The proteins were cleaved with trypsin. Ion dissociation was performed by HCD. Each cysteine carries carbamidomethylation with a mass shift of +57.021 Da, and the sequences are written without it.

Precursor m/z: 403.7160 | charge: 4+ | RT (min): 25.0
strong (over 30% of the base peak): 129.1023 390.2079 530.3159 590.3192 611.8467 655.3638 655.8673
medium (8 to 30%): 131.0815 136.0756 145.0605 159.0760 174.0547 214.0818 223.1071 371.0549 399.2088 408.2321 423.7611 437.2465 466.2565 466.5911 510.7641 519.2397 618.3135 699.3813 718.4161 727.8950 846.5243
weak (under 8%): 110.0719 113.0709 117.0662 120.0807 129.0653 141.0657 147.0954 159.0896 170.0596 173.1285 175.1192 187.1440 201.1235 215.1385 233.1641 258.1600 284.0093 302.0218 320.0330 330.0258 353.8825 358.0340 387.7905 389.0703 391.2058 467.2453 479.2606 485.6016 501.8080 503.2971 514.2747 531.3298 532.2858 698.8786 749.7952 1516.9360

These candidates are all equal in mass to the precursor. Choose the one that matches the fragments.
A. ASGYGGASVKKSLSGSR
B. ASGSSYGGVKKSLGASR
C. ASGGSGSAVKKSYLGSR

ASGSSYGGVKKSLGASR, candidate B.

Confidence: 99%
Assigned peaks: 175.1192: y1 | 390.2079: y4 | 503.2971: y5 | 590.3192: y6 | 718.4161: y7 | 846.5243: y8 | 423.7611: y8^2 | 501.8080: y10^2 | 530.3159: y11^2 | 353.8825: y11^3 | 611.8467: y12^2 | 408.2321: y12^3 | 655.3638: y13^2 | 437.2465: y13^3 | 698.8786: y14^2 | 466.2565: y14^3 | 514.2747: y16^3 | 159.0760: b2 | 141.0657: b2-H2O | 131.0815: a2 | 399.2088: parent-H2O^4 | 117.0662: int. SG-CO | 129.0653: int. GA | 145.0605: int. SG | 173.1285: int. SL-CO | 201.1235: int. SL | 136.0756: immonium Y | 466.5911: y14^3 M+1 | 655.8673: y13^2 M+1 | 699.3813: y14^2 M+1